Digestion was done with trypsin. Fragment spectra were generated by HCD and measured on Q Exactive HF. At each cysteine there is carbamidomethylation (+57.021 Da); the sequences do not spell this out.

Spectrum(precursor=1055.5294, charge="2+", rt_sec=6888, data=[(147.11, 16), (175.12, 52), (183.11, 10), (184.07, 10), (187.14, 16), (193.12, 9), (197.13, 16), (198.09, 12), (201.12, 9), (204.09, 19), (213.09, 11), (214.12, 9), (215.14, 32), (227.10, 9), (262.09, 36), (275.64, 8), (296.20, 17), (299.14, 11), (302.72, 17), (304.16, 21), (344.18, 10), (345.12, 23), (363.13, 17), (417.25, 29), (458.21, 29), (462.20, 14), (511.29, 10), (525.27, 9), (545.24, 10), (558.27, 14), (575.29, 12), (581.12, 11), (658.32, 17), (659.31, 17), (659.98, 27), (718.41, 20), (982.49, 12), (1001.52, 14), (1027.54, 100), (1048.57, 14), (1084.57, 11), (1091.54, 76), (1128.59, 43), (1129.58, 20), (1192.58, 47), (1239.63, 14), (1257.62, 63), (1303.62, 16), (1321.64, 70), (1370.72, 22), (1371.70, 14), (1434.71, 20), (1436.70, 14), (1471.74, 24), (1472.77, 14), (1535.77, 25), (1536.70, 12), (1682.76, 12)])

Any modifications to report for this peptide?
Yes: oxidation on M5 and oxidation on M11.

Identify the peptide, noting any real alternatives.
LTVNM[+15.9949]TIETPM[+15.9949]ETTVLER - 0.99

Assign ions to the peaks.
175.12: y1; 183.11: int. TV-H2O; 187.14: a2; 197.13: b2-H2O; 201.12: int. TV; 214.12: int. VN; 215.14: b2; 262.09: int. NM[+15.9949]; 296.20: b3-H2O; 304.16: y2; 344.18: int. TIE; 345.12: int. NM[+15.9949]T-H2O; 363.13: int. NM[+15.9949]T; 417.25: y3; 462.20: int. TVNM[+15.9949]; 511.29: b5-CH4SO; 558.27: b5-NH3; 575.29: b5; 658.32: b6-H2O; 659.31: b6-NH3; 718.41: y6; 1027.54: y9-CH4SO; 1091.54: y9; 1128.59: y10-CH4SO; 1192.58: y10; 1303.62: y11-H2O; 1321.64: y11; 1370.72: y12-CH4SO; 1434.71: y12; 1535.77: y13

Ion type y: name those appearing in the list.
y1, y2, y3, y6, y9, y10, y11, y12 and y13.

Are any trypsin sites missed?
No.

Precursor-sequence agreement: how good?
Theory gives m/z 1055.5240; the error is then +5.2 ppm.

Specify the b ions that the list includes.
b2 and b5.